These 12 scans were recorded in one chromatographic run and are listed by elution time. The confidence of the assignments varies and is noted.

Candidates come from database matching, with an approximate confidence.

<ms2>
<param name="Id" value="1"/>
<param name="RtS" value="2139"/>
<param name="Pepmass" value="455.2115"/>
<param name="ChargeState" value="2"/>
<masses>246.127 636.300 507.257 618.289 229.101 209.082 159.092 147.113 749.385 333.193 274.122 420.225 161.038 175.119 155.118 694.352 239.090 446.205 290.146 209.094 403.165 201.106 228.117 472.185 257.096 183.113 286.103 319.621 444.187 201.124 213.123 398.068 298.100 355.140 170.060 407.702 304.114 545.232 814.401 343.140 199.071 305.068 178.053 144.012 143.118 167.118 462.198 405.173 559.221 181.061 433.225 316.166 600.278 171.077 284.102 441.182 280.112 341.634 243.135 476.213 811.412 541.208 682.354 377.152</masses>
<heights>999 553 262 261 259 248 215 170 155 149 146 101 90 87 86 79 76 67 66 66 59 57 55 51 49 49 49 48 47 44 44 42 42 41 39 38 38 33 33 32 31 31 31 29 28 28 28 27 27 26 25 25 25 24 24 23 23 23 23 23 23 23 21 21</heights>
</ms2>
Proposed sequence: C[Carbamidomethyl]LESSWK (confidence 99%)
PTMs: carbamidomethylation on C1
Calculated monoisotopic mass: 908.4062 Da
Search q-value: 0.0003
Precursor neutral mass: 908.408 Da
Marked peaks: a2 (246.127) | y5 (636.300) | y4 (507.257) | y5-H2O (618.289) | imm(W) (159.092) | y1 (147.113) | y6 (749.385) | y2 (333.193) | b2 (274.122) | y3 (420.225) | precursor-H2O^2 (446.205) | b3 (403.165) | b4-H2O (472.185) | internal ESS-H2O (286.103) | internal ESS (304.114) | b5-H2O (559.221) | y2-NH3 (316.166) | internal LE (243.135)

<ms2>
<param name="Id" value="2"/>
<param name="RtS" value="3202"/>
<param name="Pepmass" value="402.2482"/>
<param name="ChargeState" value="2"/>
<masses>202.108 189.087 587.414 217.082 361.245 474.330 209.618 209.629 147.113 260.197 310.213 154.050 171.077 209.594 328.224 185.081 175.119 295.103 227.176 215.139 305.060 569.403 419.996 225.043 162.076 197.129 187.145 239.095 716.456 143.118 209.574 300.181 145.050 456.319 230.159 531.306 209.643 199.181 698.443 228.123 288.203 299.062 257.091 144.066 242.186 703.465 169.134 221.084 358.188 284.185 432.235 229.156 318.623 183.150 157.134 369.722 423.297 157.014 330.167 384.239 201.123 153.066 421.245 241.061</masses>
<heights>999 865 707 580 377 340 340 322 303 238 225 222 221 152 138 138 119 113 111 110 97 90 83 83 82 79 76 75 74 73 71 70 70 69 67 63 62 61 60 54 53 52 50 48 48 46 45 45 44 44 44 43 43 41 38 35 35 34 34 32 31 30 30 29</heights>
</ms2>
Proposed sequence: SEILTLK (confidence 99%)
PTMs: none
Calculated monoisotopic mass: 802.4800 Da
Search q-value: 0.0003
Precursor neutral mass: 802.482 Da
Marked peaks: a2 (189.087) | y5 (587.414) | b2 (217.082) | y3 (361.245) | y4 (474.330) | y1 (147.113) | y2 (260.197) | internal ILT-H2O (310.213) | internal ILT (328.224) | internal IL (227.176) | internal LT (215.139) | y5-H2O (569.403) | internal LT-H2O (197.129) | internal LT-CO (187.145) | y6 (716.456) | y4-H2O (456.319) | internal IL-CO (199.181) | y6-H2O (698.443) | y2-H2O (242.186) | y4-NH3^2 (229.156) | b3 (330.167)

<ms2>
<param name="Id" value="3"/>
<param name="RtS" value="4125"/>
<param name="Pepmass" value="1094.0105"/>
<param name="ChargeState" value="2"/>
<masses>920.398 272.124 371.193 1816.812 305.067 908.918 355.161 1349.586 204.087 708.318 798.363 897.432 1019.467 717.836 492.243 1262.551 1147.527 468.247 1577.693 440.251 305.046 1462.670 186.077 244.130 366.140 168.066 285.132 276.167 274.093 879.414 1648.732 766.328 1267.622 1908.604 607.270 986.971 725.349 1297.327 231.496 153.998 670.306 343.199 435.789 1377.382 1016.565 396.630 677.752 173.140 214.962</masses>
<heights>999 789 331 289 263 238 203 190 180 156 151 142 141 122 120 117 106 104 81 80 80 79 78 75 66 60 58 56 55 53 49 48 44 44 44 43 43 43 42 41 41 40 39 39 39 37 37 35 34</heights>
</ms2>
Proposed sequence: [Carbamidomethyl]-VDVPAADLSDQVPDTDSETR (confidence 70%) or none of these (confidence 30%)
Precursor neutral mass: 2186.006 Da
Marked peaks: y8 (920.398) | b2 (272.124) | b3 (371.193) | y17 (1816.812) | y17^2 (908.918) | internal PAAD (355.161) | y12 (1349.586) | y6 (708.318) | y9 (1019.467) | y4 (492.243) | y11 (1262.551) | y10 (1147.527) | b4 (468.247) | y14 (1577.693) | a4 (440.251) | y13 (1462.670) | a2 (244.130) | y2 (276.167) | y15 (1648.732) | b12 (1267.622) | y5 (607.270) | b7 (725.349) | a3 (343.199)

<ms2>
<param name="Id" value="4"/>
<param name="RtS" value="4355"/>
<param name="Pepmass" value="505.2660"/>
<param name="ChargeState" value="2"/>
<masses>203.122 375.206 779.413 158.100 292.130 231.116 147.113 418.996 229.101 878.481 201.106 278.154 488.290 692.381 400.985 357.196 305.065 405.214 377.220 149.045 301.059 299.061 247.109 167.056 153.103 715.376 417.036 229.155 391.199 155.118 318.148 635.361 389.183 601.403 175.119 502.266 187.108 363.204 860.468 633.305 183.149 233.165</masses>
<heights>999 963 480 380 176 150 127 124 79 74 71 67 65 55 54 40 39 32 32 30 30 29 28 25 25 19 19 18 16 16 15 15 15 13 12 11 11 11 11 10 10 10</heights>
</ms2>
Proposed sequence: MVSGFIPMK (confidence 99%)
PTMs: none
Calculated monoisotopic mass: 1008.5136 Da
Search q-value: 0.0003
Precursor neutral mass: 1008.517 Da
Marked peaks: a2 (203.122) | y3 (375.206) | y7 (779.413) | internal SGF (292.130) | b2 (231.116) | y1 (147.113) | internal PM (229.101) | y8 (878.481) | internal PM-CO (201.106) | y2 (278.154) | y4 (488.290) | y6 (692.381) | y3-H2O (357.196) | internal SGFI (405.214) | internal VSGF (391.199) | b3 (318.148) | y5 (635.361) | internal VS (187.108) | y8-H2O (860.468)

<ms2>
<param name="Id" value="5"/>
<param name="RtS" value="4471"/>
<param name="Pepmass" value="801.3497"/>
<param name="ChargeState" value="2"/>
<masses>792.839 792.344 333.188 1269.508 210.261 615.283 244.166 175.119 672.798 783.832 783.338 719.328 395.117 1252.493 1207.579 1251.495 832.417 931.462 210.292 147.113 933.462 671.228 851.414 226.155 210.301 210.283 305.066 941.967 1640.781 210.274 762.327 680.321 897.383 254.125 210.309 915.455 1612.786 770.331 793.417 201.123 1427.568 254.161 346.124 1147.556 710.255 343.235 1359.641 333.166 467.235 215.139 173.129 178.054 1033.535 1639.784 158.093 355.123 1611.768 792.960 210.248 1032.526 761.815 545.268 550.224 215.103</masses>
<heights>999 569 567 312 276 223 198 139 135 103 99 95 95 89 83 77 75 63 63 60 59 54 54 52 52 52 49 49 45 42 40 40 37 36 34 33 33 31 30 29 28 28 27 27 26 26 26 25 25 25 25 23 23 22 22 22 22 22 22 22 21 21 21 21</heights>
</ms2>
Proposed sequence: QEDFELLC[Carbamidomethyl]PDGTR plus a sodium ion in place of a proton (+21.982 Da), site not determined (confidence 90%)
Precursor neutral mass: 1600.685 Da
Marked peaks: precursor-NH3^2 (792.839) | precursor-H2O^2 (792.344) | y3 (333.188) | b10 (1269.508) | y1 (175.119) | y11^2 (672.798) | b3 (395.117) | b10-H2O+i (1252.493) | y10 (1207.579) | b10-H2O (1251.495) | y8 (931.462) | b5 (671.228) | b12 (1427.568) | y1-NH3 (158.093) | y5 (545.268)

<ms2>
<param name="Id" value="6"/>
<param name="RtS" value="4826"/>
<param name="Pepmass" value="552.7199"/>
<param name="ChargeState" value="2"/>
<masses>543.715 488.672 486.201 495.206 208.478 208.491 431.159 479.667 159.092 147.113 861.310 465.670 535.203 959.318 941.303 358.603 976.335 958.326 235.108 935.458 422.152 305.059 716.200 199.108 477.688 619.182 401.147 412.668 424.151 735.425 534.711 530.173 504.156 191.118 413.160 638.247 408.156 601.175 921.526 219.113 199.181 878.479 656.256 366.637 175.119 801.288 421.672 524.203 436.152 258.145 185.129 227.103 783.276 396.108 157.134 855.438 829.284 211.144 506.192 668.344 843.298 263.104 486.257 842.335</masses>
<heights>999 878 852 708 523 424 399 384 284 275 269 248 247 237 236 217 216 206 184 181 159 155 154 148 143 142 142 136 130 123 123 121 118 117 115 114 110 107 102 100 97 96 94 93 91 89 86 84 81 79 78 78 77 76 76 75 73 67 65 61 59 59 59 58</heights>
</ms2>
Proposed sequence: DFWDNLEK plus a calcium ion in place of two protons (+37.947 Da), site not determined (confidence 90%)
Precursor neutral mass: 1103.425 Da
Marked peaks: precursor-H2O^2 (543.715) | y7-H2O^2 (486.201) | y7^2 (495.206) | imm(W) (159.092) | y1 (147.113) | b7-NH3 (941.303) | b7 (958.326) | a2 (235.108) | b5 (716.200) | y6-H2O^2 (412.668) | y6-NH3^2 (413.160) | y5-H2O (638.247) | internal FWD[Cation:Ca]N (601.175) | y5 (656.256) | a6 (801.288) | y6^2 (421.672) | y2-H2O (258.145) | b6 (829.284) | b2 (263.104) | y4-NH3 (486.257) | y6 (842.335)

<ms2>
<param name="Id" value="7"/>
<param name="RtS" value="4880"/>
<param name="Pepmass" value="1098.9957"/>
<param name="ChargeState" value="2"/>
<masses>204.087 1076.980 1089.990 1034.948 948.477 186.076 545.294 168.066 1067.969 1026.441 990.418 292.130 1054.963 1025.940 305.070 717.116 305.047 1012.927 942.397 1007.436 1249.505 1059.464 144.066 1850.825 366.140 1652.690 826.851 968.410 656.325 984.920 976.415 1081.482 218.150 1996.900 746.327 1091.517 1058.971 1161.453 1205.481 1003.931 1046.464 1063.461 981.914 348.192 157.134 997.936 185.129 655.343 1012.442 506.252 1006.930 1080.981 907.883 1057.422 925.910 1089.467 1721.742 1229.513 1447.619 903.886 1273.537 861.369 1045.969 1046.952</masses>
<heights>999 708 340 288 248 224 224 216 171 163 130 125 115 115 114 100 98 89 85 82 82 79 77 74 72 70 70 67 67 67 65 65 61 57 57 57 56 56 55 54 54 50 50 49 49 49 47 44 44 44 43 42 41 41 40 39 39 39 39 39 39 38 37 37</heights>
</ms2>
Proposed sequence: ALYQTEAFTADFQQPTEAK + a calcium ion in place of two protons (+37.947 Da) (site open) (confidence 90%)
Precursor neutral mass: 2195.977 Da
Marked peaks: precursor-H2O^2 (1089.990) | y8 (948.477) | y5 (545.294) | y18-NH3^2 (1054.963) | y17^2+i (1007.436) | b11 (1249.505) | b14 (1652.690) | y6-NH3 (656.325) | y2 (218.150) | y13^2 (746.327) | b3 (348.192) | a2 (157.134) | y17-H2O^2 (997.936) | b2 (185.129) | y6-H2O (655.343) | y17^2 (1006.930) | y15 (1721.742) | y11 (1273.537) | y15^2 (861.369)

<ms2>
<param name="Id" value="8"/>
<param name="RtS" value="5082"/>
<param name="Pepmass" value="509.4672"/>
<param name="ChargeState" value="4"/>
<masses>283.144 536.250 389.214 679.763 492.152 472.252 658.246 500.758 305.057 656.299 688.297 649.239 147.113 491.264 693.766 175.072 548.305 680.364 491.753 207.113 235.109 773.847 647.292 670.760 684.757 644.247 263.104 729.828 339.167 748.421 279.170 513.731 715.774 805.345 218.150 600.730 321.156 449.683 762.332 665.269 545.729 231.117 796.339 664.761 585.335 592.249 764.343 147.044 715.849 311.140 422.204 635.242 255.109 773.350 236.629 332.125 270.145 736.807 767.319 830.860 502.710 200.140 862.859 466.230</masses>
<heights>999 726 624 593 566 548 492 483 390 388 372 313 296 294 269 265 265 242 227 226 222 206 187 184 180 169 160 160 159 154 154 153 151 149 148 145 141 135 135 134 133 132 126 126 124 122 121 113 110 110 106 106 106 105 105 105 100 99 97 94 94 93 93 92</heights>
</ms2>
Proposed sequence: YFDSFGDLSSASAIM[Oxidation]GNAK and a calcium ion in place of two protons (+37.947 Da), position not fixed by the fragments (confidence 40%) or none of these (confidence 60%)
Precursor neutral mass: 2033.840 Da
Marked peaks: a2 (283.144) | y5 (536.250) | y4 (389.214) | y5-CH4SO (472.252) | y14-CH4SO^2 (656.299) | y14^2 (688.297) | y1 (147.113) | y16^2 (805.345) | y2 (218.150) | y16-H2O^2 (796.339) | y6-CH4SO (585.335) | b2 (311.140) | y16-CH4SO^2 (773.350) | y17-CH4SO^2 (830.860) | y2-H2O (200.140) | y17^2 (862.859)

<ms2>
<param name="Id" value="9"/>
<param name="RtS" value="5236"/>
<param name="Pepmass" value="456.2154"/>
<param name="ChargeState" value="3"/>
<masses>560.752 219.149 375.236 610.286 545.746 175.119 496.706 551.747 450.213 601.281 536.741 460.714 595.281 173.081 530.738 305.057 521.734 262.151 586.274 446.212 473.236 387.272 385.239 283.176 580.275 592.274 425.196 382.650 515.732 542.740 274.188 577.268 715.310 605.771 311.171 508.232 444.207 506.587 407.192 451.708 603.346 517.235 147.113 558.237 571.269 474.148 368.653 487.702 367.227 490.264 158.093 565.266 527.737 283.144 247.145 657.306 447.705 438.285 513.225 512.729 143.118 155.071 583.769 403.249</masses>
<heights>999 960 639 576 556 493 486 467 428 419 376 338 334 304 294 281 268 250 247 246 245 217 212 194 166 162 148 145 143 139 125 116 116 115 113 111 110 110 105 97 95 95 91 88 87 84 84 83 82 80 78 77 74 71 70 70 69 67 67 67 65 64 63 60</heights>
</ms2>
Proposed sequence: no reliable match
Precursor neutral mass: 1365.624 Da

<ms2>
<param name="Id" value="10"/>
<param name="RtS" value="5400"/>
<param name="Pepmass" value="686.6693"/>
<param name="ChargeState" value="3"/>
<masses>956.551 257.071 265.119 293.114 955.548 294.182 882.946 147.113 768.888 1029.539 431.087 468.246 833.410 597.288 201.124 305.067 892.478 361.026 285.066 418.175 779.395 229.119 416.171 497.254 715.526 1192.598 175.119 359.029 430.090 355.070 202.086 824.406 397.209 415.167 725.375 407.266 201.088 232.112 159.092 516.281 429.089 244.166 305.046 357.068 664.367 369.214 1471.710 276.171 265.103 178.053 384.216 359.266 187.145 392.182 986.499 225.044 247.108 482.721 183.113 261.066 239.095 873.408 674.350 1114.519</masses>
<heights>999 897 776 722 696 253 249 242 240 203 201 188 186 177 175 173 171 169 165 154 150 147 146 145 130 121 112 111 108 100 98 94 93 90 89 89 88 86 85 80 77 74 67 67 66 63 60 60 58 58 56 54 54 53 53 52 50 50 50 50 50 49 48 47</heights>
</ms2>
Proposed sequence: YEVESSGLYHIDQEIFK selected as M+1 (confidence 99%)
PTMs: none
Calculated monoisotopic mass: 2055.9789 Da
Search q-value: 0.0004
Precursor neutral mass: 2056.986 Da (M+1 peak)
Marked peaks: a2 (265.119) | b2 (293.114) | y2 (294.182) | y15^2 (882.946) | y1 (147.113) | y13^2 (768.888) | y8 (1029.539) | y14^2 (833.410) | y7 (892.478) | y6 (779.395) | y9 (1192.598) | y14-H2O^2 (824.406) | y12^2 (725.375) | y3 (407.266) | y5 (664.367) | y2-H2O (276.171) | b3 (392.182) | b15-H2O^2 (873.408)

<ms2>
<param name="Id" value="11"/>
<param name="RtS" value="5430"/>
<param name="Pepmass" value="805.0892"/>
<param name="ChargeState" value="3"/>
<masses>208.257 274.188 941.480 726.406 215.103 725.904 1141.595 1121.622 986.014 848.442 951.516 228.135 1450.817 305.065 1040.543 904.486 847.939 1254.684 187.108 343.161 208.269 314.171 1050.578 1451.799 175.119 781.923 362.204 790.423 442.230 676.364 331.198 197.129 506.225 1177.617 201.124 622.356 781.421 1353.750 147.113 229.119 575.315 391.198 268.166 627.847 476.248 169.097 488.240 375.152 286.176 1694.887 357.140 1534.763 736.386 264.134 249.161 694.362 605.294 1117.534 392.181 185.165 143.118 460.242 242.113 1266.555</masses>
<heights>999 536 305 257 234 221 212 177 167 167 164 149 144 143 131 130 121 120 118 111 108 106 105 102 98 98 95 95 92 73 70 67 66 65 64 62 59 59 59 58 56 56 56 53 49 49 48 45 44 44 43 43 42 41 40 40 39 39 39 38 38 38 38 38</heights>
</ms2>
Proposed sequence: VDVQYLDEPVLTVHQTVSDVR selected as M+1 (confidence 99%)
PTMs: none
Calculated monoisotopic mass: 2411.2333 Da
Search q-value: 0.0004
Precursor neutral mass: 2412.246 Da (M+1 peak)
Marked peaks: y2 (274.188) | y8 (941.480) | y13^2+i (726.406) | b2 (215.103) | y13^2 (725.904) | y10 (1141.595) | y17^2 (986.014) | y15^2+i (848.442) | internal VQ (228.135) | y13 (1450.817) | y9 (1040.543) | y16^2 (904.486) | y15^2 (847.939) | y11 (1254.684) | a2 (187.108) | internal DVQ (343.161) | b3 (314.171) | y1 (175.119) | y14-H2O^2+i (781.923) | y14^2 (790.423) | b4 (442.230) | y6 (676.364) | internal PV (197.129) | internal DVQY (506.225) | internal TV (201.124) | y14-H2O^2 (781.421) | y12 (1353.750) | internal LD (229.119) | y5 (575.315) | internal VQY (391.198) | y11^2 (627.847) | y4 (476.248) | a3 (286.176) | y15 (1694.887) | b5 (605.294) | internal YLD (392.181)

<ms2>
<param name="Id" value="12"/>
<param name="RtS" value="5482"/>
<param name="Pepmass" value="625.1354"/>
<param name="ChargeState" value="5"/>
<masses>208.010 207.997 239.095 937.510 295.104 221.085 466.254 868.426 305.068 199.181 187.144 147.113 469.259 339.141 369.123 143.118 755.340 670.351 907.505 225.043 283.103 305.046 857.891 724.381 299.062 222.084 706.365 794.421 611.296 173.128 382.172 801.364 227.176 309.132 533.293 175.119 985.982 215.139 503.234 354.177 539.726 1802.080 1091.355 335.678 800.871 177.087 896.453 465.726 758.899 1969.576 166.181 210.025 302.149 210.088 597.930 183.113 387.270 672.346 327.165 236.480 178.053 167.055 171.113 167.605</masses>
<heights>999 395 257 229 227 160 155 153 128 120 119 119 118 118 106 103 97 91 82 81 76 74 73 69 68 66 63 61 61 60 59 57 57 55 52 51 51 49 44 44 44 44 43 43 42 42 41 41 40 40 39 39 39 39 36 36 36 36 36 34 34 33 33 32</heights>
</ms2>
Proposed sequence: LLSHC[Carbamidomethyl]LLVTLARHHPADFTPAVHASLDK selected as M+2 (confidence 90%)
PTMs: carbamidomethylation on C5
Calculated monoisotopic mass: 3118.6498 Da
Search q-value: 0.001
Precursor neutral mass: 3120.641 Da (M+2 peak)
Marked peaks: y9 (937.510) | a2 (199.181) | y1 (147.113) | y9^2 (469.259) | y6 (670.351) | b6 (724.381) | b6-H2O (706.365) | b5 (611.296) | b2 (227.176) | y5 (533.293) | y6^2 (335.678) | y6-NH3^2 (327.165)

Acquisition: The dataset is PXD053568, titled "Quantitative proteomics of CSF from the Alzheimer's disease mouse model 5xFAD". The sample comes from Mus musculus. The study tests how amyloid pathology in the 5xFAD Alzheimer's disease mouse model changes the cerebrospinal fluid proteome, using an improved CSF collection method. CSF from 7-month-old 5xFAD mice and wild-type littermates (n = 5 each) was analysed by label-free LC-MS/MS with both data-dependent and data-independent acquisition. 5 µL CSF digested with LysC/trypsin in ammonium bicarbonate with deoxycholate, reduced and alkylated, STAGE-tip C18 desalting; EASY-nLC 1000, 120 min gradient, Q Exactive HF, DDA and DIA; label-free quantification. The sample: material: cerebrospinal fluid. Protease: trypsin. MS/MS on Q Exactive HF, fragmentation by HCD.